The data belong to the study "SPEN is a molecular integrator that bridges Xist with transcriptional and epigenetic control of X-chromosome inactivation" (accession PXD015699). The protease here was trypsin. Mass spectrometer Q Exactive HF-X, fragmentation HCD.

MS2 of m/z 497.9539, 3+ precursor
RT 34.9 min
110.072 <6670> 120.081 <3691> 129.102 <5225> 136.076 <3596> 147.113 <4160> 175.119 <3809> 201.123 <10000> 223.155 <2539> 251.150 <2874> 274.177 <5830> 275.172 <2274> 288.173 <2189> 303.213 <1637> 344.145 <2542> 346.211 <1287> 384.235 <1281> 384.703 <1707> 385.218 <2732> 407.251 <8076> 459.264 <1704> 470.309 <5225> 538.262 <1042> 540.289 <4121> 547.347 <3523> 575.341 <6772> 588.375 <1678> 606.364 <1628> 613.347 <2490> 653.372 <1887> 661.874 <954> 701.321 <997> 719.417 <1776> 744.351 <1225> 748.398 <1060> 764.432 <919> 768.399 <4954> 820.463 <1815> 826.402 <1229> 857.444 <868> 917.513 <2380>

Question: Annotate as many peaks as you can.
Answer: {"110.072": "imm(H)", "129.102": "y1-H2O", "147.113": "y1", "275.172": "y2", "288.173": "b5^2", "407.251": "b3", "459.264": "y8^2", "547.347": "a5", "575.341": "b5", "588.375": "y5", "719.417": "y6", "820.463": "y7", "917.513": "y8"}

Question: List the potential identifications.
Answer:
1) LRHPAPTMLSIQK [confident]
Likely interfering peptide: DIDIHEVR (2+, m/z 498.76): y1 175.119, b3 344.145, y4 540.289, y5 653.372, y6 768.399